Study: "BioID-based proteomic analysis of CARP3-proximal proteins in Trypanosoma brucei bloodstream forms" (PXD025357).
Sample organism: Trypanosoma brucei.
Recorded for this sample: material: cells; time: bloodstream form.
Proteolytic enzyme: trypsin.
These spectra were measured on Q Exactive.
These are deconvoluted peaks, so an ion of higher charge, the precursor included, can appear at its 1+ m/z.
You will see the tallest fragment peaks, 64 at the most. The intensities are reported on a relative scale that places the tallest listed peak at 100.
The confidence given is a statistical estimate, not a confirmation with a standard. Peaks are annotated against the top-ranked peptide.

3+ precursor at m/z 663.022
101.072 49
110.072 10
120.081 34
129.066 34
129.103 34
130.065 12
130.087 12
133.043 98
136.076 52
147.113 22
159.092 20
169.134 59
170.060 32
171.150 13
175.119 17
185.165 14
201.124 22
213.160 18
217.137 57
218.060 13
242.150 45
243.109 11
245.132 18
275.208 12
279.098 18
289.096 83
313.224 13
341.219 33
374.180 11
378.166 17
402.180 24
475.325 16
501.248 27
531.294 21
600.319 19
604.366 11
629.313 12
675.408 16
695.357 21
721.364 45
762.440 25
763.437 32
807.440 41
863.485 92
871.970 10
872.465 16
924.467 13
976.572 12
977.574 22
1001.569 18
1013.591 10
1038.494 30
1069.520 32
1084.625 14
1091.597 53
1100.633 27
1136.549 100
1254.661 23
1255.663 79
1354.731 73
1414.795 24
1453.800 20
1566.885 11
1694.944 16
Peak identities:
y1 +K	147.11
y8	1001.57
y9 +V	1100.63
y12 +SNI	1414.80
y15++ +EAQ	871.97
b2 +IM	245.13
y1-H2O	129.10
y1-NH3	130.09
a2	217.14
imm Q	101.07
y15++ isotope	872.47
Peptide matches:
#1 IMEAQSNIVEQLKENIK: probable, 90%
Chemical formula: C85H147N23O29S | Monoisotopic mass: 1986.0456 Da | Explained intensity: 15% | Bonds covered: 5 of 16 | Taxon: Trypanosoma brucei | Precursor neutral mass: 1986.044 Da | Order not fixed by the main ion series: I1-M2, E3-Q5, S6-I8, E10-I16